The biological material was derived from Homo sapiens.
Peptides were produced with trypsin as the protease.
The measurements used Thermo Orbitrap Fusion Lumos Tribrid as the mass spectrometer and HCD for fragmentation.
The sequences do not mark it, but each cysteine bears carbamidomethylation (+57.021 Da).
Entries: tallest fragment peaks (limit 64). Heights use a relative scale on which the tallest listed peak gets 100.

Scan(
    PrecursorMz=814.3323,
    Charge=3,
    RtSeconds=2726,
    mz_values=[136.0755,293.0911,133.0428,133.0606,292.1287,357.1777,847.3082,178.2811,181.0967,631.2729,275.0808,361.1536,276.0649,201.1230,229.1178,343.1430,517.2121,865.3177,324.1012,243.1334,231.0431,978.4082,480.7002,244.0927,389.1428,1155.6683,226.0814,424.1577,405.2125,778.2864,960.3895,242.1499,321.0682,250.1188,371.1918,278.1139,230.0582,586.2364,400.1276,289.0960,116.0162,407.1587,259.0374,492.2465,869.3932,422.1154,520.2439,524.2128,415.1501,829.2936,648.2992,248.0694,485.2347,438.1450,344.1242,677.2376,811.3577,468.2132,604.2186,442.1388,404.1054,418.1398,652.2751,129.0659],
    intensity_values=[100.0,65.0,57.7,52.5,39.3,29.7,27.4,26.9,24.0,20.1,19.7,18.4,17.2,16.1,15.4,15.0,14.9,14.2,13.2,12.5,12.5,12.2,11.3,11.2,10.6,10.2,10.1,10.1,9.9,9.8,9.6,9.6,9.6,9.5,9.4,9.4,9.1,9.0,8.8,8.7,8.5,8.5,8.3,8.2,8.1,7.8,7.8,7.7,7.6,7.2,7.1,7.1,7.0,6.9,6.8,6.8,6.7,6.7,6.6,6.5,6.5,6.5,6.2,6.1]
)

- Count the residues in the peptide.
  19 residues long.

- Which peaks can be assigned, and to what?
  136.08: imm(Y); 293.09: y2; 133.04: imm(C(cam)); 133.06: y1; 292.13: int YQ; 357.18: b3; 847.31: b7-H2O; 275.08: y2-H2O; 361.15: int SIC; 276.06: y2-NH3; 201.12: a2; 229.12: b2; 343.14: int SIC-H2O; 517.21: b4; 865.32: b7; 324.10: int YC; 243.13: int LE; 978.41: b8; 244.09: int EN; 389.14: int ENY-H2O; 226.08: int EN-H2O; 405.21: int LYQ; 778.29: b6; 960.39: b8-H2O; 242.15: int QL; 321.07: int CC; 250.12: int NY-CO; 371.19: int QLE; 278.11: int NY; 230.06: int CS-H2O; 400.13: int EQC-H2O; 289.10: int QC; 407.16: int ENY; 492.25: int SLYQ; 422.12: int CCT; 520.24: int LENY; 248.07: int CS; 485.23: int QLEN; 438.15: y3-H2O; 677.24: b5; 404.11: int CCT-H2O; 418.14: int EQC

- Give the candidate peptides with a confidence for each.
  VEQCCTSICSLYQLENYCN - 99%

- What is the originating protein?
  Insulin (INS, P01308), residues 92 to 110.

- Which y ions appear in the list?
  y1 and y2.